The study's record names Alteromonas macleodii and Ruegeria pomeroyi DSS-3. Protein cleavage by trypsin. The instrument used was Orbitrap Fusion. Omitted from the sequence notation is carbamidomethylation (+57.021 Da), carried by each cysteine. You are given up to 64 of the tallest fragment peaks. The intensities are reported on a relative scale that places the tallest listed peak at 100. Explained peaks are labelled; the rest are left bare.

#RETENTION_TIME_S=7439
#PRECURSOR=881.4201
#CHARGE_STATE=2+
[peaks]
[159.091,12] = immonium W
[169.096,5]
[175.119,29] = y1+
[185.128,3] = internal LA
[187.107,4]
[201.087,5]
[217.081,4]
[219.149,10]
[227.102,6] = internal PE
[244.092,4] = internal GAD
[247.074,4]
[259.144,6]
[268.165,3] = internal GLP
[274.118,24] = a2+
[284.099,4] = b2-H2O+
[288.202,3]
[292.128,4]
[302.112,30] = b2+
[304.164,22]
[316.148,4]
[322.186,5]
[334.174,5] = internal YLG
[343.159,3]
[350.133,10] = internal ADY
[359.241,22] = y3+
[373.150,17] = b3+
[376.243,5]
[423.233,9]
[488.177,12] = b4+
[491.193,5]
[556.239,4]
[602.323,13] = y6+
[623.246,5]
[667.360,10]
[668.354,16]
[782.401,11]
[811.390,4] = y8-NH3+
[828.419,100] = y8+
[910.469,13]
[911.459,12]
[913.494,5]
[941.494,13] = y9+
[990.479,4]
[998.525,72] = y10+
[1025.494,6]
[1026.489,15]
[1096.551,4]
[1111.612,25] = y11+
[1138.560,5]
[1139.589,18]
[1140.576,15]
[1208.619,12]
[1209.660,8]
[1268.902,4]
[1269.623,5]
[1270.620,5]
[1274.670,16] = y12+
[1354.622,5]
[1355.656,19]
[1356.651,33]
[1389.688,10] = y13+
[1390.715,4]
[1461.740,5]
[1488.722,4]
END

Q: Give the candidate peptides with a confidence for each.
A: {"DWADYLGLPEGADLAR": "good"}